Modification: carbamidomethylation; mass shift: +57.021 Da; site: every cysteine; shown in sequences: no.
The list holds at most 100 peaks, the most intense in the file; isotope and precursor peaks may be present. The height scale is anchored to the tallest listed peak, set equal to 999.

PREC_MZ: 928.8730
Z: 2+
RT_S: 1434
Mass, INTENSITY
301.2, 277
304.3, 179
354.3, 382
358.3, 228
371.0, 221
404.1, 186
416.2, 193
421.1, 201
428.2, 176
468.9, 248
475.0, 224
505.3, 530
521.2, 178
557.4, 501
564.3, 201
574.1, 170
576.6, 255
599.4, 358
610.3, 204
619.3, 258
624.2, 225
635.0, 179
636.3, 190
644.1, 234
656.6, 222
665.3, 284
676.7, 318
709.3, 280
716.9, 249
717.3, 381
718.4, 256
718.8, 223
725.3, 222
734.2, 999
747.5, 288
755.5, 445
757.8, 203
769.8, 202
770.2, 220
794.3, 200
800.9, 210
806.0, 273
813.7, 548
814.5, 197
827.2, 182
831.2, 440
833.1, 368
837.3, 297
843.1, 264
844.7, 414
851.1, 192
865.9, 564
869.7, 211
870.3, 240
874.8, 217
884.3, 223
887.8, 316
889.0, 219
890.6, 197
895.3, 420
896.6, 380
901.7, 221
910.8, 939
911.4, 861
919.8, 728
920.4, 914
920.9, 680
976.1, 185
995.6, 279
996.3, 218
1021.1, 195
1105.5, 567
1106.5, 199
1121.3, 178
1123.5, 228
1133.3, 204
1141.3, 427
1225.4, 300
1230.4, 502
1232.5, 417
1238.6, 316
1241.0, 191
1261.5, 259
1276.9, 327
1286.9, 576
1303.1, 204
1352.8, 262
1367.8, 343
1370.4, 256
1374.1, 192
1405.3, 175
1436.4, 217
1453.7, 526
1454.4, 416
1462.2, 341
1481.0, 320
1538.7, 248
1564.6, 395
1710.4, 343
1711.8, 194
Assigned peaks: 404.1 (y3 +WAK), 505.3 (y4 +T), 794.3 (y6 +CE), 995.6 (y9 +GGS), 1123.5 (y10 +Q), 1238.6 (y11 +D), 1538.7 (y14 +GDK), 770.2 (y14++), 813.7 (y15++ +S), 619.3 (b6), 734.2 (b7 +D), 1453.7 (b14), 301.2 (b3-H2O), 358.3 (b4-H2O), 717.3 (b7-NH3), 919.8 (prec-H2O++)
Likeliest peptide: CASGDKDQGGSCETWAK
Estimated confidence: 99%
Modifications: only the fixed ones | Calculated mass: 1855.7465 Da | Precursor mass error: -8.1 ppm | Share of listed intensity explained: 19% | Cleavages seen: 8 of 16 | From protein: ShKT domain-containing protein (AB1Y20_004588, A0AB34IXB7) | Measured neutral mass: 1855.731 Da

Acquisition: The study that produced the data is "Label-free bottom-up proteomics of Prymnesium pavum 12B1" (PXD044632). The analysed material came from Prymnesium parvum. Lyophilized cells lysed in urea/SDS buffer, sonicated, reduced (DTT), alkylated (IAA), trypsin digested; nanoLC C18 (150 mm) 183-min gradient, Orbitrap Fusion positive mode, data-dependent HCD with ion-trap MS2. Conditions of this sample: strain: 12B1; material: lyophilized cell pellet; extract: tryptic peptides (urea/SDS lysate). The protease used was trypsin. The fragmentation method was CID, and the measurements were made on Orbitrap Fusion. Fragments were measured at unit resolution, so match them within 0.5 m/z.